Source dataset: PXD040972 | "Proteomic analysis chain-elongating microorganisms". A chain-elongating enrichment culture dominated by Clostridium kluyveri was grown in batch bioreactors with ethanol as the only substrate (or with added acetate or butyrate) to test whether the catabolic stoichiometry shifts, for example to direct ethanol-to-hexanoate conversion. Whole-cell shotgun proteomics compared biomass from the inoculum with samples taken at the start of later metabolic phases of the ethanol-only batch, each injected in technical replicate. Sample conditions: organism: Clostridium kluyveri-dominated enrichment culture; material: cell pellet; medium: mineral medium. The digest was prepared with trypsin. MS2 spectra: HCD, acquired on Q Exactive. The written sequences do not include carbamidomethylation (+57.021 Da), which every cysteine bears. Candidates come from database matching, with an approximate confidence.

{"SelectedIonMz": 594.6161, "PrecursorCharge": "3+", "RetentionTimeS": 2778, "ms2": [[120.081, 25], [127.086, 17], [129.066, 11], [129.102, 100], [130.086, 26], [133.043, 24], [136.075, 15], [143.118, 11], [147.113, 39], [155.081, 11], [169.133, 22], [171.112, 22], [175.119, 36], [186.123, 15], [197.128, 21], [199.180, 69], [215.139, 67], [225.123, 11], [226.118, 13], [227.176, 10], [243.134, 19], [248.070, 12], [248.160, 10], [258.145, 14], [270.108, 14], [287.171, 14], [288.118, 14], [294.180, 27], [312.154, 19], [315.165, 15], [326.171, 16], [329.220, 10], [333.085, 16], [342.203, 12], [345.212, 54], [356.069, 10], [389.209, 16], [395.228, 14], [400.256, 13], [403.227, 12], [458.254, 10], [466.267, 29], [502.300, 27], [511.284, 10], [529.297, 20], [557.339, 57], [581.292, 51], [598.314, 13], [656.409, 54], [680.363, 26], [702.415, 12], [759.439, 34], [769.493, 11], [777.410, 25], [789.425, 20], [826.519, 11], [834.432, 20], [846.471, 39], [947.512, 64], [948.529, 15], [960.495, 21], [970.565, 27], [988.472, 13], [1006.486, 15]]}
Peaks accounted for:
y1 147.11
y2 294.18
y3 395.23
y4 466.27
y5 581.29
y6 680.36
y7 777.41
y7(2+) 389.21
y8 834.43
y10 1006.49
b3 329.22
b4 458.25
b5 529.30
y1-18 129.10
y1-17 130.09
y4-17(2+) 225.12
y10-18 988.47
b5-18 511.28
b6-18 598.31
internal DGP 270.11
internal SEA 288.12
internal PVD 312.15
internal CGD 333.09
F immonium 120.08
C(cam) immonium 133.04
Best hit: KLSEASCGDGPVDATFK
Match probability: 0.99
Formula: C75H120N20O28S; Theoretical neutral mass: 1780.8302 Da; Explained intensity: 39%; Bond coverage: 12 of 16; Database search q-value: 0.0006; Neutral mass: 1780.826 Da; Residues the ladder does not order: K1-S3, S6-C7, G8-D9